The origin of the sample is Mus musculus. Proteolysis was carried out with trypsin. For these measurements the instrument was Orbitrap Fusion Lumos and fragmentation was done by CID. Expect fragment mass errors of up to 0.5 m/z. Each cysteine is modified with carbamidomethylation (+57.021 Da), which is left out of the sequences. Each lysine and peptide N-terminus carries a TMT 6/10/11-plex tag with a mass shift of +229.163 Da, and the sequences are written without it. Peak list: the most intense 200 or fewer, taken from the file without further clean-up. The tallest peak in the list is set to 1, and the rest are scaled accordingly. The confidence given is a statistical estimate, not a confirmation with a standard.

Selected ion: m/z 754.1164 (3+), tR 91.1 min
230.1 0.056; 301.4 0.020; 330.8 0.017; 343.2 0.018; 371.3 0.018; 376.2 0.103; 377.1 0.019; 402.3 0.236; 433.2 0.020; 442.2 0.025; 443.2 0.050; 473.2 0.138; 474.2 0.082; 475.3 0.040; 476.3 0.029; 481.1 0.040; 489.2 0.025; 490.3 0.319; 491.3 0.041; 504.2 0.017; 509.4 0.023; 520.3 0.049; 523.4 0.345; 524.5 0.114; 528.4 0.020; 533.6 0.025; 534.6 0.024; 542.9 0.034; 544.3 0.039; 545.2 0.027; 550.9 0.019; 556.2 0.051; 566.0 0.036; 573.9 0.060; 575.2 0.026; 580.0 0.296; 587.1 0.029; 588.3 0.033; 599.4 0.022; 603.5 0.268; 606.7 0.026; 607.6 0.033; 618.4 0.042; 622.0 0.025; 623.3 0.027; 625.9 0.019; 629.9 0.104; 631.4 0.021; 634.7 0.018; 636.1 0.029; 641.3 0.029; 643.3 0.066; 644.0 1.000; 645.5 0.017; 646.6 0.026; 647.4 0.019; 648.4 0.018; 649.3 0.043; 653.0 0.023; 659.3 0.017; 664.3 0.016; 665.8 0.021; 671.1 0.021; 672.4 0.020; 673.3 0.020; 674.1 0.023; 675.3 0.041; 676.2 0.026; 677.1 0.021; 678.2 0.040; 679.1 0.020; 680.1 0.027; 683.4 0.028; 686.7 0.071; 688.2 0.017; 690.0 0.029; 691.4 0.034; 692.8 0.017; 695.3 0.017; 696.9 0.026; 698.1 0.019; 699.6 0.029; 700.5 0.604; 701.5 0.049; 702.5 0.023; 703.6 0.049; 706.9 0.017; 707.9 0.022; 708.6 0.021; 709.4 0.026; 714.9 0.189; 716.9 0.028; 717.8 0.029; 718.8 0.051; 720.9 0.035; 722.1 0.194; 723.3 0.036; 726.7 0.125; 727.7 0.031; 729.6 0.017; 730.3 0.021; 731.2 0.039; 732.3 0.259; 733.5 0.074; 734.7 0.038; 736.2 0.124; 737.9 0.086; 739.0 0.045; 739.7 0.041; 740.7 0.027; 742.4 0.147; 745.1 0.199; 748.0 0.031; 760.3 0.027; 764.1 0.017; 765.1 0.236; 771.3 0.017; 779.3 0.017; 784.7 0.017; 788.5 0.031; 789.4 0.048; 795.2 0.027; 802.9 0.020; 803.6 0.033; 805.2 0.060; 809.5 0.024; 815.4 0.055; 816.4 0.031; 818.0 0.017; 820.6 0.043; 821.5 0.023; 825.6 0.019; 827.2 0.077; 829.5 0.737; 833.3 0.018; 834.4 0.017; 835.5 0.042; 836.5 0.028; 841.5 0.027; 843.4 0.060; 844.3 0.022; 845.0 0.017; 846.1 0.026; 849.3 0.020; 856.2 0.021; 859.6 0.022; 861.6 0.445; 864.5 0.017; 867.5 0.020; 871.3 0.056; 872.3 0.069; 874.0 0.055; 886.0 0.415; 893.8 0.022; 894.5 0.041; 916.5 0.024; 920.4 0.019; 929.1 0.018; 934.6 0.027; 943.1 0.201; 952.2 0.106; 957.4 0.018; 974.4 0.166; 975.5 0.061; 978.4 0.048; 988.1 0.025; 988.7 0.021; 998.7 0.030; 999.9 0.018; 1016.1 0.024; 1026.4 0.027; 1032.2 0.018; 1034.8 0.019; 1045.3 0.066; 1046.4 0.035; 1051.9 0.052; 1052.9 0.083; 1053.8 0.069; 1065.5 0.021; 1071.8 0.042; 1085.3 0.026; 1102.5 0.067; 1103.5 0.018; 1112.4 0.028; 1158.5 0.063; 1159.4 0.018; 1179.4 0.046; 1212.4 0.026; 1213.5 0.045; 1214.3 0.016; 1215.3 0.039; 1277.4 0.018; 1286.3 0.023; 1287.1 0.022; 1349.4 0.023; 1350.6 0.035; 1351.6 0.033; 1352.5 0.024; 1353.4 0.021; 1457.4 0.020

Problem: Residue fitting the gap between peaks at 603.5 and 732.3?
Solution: Gap 128.8: glutamate (E), residue mass 129.0.

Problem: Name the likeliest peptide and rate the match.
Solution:
- KTDLEIQIEELNK, probability 99%

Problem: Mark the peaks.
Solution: 376.2 y1, 377.1 y1 isotope, 402.3 b3^2, 473.2 y2-NH3, 490.3 y2, 491.3 y2 isotope, 523.4 b5^2, 580.0 b6^2, 603.5 y3, 644.0 b7^2, 700.5 b8^2, 732.3 y4, 733.5 y4 isotope, 765.1 b9^2, 829.5 b10^2, 861.6 y5, 886.0 b11^2, 916.5 b4, 943.1 b12^2, 974.4 y6, 975.5 y6 isotope, 1102.5 y7, 1103.5 y7 isotope

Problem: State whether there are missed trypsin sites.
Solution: The peptide has 1, after K1.

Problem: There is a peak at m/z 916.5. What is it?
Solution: Peak m/z 916.5 -> b4: the first 4 residues (KTDL), charge 1+.